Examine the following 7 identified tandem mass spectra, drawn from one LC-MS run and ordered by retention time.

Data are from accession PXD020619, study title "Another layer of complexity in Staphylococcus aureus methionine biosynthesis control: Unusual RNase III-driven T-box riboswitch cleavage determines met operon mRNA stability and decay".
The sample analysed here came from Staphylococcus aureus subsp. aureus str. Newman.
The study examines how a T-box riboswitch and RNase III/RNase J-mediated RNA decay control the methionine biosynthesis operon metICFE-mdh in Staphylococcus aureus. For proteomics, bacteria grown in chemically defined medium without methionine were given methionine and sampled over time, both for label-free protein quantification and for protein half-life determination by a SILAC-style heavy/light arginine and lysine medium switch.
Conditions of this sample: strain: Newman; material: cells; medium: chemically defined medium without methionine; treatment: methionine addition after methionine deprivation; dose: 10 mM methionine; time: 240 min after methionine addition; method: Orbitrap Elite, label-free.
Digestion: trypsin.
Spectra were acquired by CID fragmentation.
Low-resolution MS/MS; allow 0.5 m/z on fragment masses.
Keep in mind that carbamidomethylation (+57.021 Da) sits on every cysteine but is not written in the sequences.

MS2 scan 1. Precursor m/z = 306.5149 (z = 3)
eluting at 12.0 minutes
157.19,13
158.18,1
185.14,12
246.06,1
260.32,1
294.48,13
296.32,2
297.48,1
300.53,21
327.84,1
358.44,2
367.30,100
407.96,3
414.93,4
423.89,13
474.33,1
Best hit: ALSKEEIK
Probability: 0.90
Close rivals: none close
Marked peaks: 367.30 y6²⁺ | 423.89 y7²⁺ +L | 185.14 b2 +AL | 414.93 y7-H2O²⁺ | 157.19 a2 | 300.53 p-H2O³⁺

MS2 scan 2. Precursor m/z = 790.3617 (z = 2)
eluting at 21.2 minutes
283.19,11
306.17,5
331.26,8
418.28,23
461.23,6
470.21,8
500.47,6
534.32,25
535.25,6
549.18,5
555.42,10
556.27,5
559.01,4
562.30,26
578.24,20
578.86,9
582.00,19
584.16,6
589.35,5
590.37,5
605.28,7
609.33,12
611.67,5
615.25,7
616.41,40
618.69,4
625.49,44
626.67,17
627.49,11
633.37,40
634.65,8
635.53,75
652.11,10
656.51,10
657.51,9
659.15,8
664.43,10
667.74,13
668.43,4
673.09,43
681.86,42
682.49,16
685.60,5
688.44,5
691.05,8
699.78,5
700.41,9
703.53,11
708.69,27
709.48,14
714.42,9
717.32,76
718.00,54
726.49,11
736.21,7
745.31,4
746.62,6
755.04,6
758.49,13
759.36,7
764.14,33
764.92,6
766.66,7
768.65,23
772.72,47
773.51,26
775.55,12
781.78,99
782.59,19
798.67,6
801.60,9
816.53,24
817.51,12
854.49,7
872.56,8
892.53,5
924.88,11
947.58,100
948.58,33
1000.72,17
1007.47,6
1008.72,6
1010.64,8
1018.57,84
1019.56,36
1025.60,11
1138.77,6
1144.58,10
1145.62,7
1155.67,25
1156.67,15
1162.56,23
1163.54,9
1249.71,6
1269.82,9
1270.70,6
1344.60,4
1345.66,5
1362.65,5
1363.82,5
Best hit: YFNHAMCTHSLAK
Probability: 0.99
Close rivals: none close
Marked peaks: 331.26 y3 +LAK | 418.28 y4 +S | 555.42 y5 +H | 656.51 y6 +T | 816.53 y7 +C | 947.58 y8 +M | 1018.57 y9 +A | 1155.67 y10 +H | 635.53 y11²⁺ +N | 562.30 b4 | 633.37 b5 +A | 1025.60 b8 +MCT | 1162.56 b9 +H | 582.00 b9²⁺ | 1249.71 b10 +S | 625.49 b10²⁺ | 1362.65 b11 +L | 681.86 b11²⁺ | 717.32 b12²⁺ +A | 615.25 b5-H2O | 1007.47 b8-H2O | 1144.58 b9-H2O | 1344.60 b11-H2O | 1345.66 b11-NH3 | 283.19 a2 | 534.32 a4 | 605.28 a5 | 616.41 b5-NH3 or b10-H2O²⁺ | 781.78 p-H2O²⁺ | 556.27 y5 M+1 | 817.51 y7 M+1 | 948.58 y8 M+1 | 1019.56 y9 M+1 | 1156.67 y10 M+1 | 1163.54 b9 M+1 | 1363.82 b11 M+1

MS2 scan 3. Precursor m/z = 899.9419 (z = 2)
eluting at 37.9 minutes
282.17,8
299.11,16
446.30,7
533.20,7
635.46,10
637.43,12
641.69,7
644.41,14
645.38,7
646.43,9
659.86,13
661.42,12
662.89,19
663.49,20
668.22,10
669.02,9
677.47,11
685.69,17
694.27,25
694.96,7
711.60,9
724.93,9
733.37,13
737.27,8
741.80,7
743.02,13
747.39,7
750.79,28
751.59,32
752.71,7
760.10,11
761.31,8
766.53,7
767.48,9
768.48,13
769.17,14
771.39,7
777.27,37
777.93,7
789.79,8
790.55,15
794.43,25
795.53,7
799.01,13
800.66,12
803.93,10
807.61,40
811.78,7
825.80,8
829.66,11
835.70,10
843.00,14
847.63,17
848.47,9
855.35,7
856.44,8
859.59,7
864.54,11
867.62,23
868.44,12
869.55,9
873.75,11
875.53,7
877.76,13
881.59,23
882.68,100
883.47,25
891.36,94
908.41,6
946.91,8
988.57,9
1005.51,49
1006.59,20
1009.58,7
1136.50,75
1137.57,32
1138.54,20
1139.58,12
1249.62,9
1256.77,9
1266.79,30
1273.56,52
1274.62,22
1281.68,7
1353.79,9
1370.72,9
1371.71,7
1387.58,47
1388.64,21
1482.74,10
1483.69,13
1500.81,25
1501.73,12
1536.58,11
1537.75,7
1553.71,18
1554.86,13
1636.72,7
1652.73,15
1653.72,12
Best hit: NALLNHMNTEQSEAVK
Probability: 0.99
Close rivals: none close
Marked peaks: 446.30 y4 | 533.20 y5 +S | 661.42 y6 +Q | 790.55 y7 +E | 1005.51 y9 +NT | 1136.50 y10 +M | 1273.56 y11 +H | 637.43 y11²⁺ | 1387.58 y12 +N | 1500.81 y13 +L | 807.61 y14²⁺ +L | 843.00 y15²⁺ +A | 299.11 b3 +NAL | 663.49 b6 +LNH | 794.43 b7 +M | 908.41 b8 +N | 1009.58 b9 +T | 677.47 b12²⁺ +EQS | 1553.71 b14 +EA | 1652.73 b15 +V | 1483.69 y13-NH3 | 282.17 b3-NH3 | 646.43 b6-NH3 | 1249.62 b11-NH3 | 635.46 a6 | 766.53 a7 | 777.27 b14²⁺ or b7-NH3 | 1482.74 b13 or y13-H2O | 795.53 b7 M+1 | 1006.59 y9 M+1 | 1137.57 y10 M+1 | 1274.62 y11 M+1 | 1388.64 y12 M+1 | 1501.73 y13 M+1 | 1554.86 b14 M+1 | 1653.72 b15 M+1

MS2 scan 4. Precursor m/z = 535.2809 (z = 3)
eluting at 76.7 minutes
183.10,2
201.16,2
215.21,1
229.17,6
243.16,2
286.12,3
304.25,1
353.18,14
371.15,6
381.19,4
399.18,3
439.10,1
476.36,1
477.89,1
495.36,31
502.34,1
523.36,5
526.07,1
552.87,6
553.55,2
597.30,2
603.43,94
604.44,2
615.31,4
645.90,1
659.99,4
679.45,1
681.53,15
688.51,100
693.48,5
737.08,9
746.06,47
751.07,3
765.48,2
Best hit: IDGITDLRDETSLR
Probability: 0.99
Close rivals: none close
Marked peaks: 495.36 y8²⁺ | 552.87 y9²⁺ +D | 603.43 y10²⁺ +T | 659.99 y11²⁺ +I | 688.51 y12²⁺ +G | 746.06 y13²⁺ +D | 229.17 b2 +ID | 286.12 b3 +G | 399.18 b4 +I | 737.08 y13-H2O²⁺ | 381.19 b4-H2O | 371.15 a4

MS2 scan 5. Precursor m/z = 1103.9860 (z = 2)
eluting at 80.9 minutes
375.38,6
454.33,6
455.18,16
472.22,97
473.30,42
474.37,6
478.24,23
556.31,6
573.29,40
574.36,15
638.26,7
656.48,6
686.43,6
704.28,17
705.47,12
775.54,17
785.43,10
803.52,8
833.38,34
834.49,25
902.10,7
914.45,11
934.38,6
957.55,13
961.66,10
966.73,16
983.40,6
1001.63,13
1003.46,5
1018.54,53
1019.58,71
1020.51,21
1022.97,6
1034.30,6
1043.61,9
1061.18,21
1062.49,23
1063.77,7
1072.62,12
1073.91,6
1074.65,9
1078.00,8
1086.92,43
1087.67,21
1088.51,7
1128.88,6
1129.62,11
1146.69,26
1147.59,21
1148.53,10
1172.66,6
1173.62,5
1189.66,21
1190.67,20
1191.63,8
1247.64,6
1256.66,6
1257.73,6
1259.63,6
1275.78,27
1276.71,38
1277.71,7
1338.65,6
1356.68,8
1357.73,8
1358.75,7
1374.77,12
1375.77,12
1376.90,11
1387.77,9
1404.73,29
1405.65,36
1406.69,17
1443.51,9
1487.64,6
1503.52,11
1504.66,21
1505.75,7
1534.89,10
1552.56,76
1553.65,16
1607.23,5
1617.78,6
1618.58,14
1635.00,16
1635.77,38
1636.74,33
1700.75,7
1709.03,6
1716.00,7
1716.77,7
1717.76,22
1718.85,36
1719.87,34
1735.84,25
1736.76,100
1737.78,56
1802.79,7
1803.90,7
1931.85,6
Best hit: YIESYFEEQGQEMTPNNK
Probability: 0.99
Close rivals: none close
Marked peaks: 375.38 y3 +NNK | 472.22 y4 +P | 573.29 y5 +T | 704.28 y6 +M | 833.38 y7 +E | 961.66 y8 +Q | 1018.54 y9 +G | 1146.69 y10 +Q | 1275.78 y11 +E | 1404.73 y12 +E | 656.48 b5 | 803.52 b6 +F | 1189.66 b9 +EEQ | 1374.77 b11 +GQ | 1503.52 b12 +E | 1635.00 b13 +M | 1735.84 b14 +T | 454.33 y4-H2O | 455.18 y4-NH3 | 556.31 y5-NH3 | 686.43 y6-H2O | 1129.62 y10-NH3 | 1257.73 y11-H2O | 1387.77 y12-NH3 | 785.43 b6-H2O | 914.45 b7-H2O | 1043.61 b8-H2O | 1172.66 b9-NH3 | 1356.68 b11-H2O | 1617.78 b13-NH3 | 1717.76 b14-H2O | 1718.85 b14-NH3 | 775.54 a6 | 473.30 y4 M+1 | 574.36 y5 M+1 | 1147.59 y10 M+1 | 1173.62 b9-NH3 M+1 | 1375.77 b11 M+1 | 1719.87 b14-NH3 M+1

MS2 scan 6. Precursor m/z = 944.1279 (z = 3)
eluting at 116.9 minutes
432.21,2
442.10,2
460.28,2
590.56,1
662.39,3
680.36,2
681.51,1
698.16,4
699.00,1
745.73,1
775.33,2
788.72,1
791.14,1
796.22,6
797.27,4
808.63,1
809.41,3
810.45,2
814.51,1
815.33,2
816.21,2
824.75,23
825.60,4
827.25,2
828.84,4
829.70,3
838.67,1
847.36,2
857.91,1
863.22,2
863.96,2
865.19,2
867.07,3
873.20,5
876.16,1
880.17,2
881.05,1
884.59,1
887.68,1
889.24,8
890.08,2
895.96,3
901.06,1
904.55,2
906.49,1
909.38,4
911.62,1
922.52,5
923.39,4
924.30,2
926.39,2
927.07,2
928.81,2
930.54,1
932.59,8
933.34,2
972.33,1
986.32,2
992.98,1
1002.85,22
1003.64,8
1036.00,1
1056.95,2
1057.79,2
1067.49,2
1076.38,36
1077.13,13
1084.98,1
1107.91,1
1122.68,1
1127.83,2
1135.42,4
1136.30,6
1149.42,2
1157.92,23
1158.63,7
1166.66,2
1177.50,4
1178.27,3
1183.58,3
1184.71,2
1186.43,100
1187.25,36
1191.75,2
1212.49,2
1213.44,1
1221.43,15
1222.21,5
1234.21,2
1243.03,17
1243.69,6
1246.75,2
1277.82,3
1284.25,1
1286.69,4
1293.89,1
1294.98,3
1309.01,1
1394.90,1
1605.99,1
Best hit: AGSMIGYFLNEGPVTNFEQANKSDLK
Probability: 0.99
Close rivals: none close
Marked peaks: 796.22 y14²⁺ | 824.75 y15²⁺ +G | 889.24 y16²⁺ +E | 1002.85 y18²⁺ +LN | 1076.38 y19²⁺ +F | 1157.92 y20²⁺ +Y | 1186.43 y21²⁺ +G | 1243.03 y22²⁺ +I | 460.28 b5 | 680.36 b7 +GY | 827.25 b8 +F | 1183.58 b11 +LNE | 662.39 b7-H2O | 809.41 b8-H2O | 922.52 b9-H2O | 681.51 b7 M+1 | 810.45 b8-H2O M+1 | 1184.71 b11 M+1

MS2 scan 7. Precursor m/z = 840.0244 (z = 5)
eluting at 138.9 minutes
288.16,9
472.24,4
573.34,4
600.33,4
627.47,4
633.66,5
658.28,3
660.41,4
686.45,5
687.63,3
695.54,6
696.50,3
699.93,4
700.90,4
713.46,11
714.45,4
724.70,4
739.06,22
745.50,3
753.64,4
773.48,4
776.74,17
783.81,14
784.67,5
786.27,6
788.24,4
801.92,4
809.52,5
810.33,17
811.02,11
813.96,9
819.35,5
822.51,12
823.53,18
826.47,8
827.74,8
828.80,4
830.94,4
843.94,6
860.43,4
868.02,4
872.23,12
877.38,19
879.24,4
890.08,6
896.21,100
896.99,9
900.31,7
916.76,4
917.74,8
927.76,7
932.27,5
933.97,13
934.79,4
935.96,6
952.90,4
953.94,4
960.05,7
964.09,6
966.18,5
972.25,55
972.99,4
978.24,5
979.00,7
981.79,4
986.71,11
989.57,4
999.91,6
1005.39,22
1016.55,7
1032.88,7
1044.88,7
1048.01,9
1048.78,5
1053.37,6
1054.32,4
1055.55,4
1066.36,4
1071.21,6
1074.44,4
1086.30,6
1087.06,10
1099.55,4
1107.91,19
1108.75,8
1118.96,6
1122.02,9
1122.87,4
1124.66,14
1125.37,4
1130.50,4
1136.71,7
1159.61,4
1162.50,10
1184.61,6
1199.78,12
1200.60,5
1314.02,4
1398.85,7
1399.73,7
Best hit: TIEQQIINDEVDIGVTTLPVDHHIFDYTTLDKEDLR
Probability: 0.99
Close rivals: none close
Marked peaks: 288.16 y2 +LR | 660.41 y5 +KED | 989.57 y8 +TLD | 1107.91 y18²⁺ | 739.06 y18³⁺ | 776.74 y19³⁺ +L | 810.33 y20³⁺ +T | 896.21 y23³⁺ +GVT | 972.25 y25³⁺ +DI | 1048.01 y27³⁺ +EV | 1124.66 y29³⁺ +ND | 1199.78 y31³⁺ +II | 472.24 b4 | 600.33 b5 +Q | 713.46 b6 +I | 826.47 b7 +I | 1055.55 b9 +ND | 1184.61 b10 +E | 714.45 b6 M+1